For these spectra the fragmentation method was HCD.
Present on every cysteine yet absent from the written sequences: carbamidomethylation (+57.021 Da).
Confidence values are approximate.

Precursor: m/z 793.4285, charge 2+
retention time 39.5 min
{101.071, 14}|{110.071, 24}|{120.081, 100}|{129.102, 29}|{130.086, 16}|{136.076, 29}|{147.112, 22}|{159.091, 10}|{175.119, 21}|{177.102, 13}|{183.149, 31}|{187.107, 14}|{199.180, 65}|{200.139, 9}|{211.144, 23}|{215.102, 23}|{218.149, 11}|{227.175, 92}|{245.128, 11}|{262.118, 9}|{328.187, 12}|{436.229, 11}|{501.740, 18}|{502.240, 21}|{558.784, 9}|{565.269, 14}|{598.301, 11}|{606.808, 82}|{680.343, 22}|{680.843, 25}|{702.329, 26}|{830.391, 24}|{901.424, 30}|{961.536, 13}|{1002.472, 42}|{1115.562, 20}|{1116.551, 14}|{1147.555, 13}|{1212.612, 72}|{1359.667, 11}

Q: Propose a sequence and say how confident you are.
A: LLFPLTAQHENFR [high, 99%]

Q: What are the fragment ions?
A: 101.071 = immonium Q; 110.071 = immonium H; 120.081 = immonium F; 175.119 = y1; 183.149 = int(PL-CO); 199.180 = a2; 211.144 = int(PL); 227.175 = b2; 245.128 = int(FP); 262.118 = int(NF); 436.229 = y3; 501.740 = y8^2; 502.240 = y8^2 13C; 565.269 = y4; 606.808 = y10^2; 680.343 = y11^2; 680.843 = y11^2 13C; 702.329 = y5; 830.391 = y6; 901.424 = y7; 1002.472 = y8; 1115.562 = y9; 1212.612 = y10; 1359.667 = y11

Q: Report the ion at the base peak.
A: Peak at m/z 120.081, assigned immonium F: the immonium ion of phenylalanine.

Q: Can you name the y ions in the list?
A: y1, y3, y4, y5, y6, y7, y8, y9, y10 and y11.

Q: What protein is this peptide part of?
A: Ubiquitin carboxyl-terminal hydrolase isozyme L1 (UCHL1, P09936), residues 51 to 63.

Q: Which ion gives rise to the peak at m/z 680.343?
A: Assignment for m/z 680.343: y11^2, i.e. the last 11 residues (FPLTAQHENFR), charge 2+.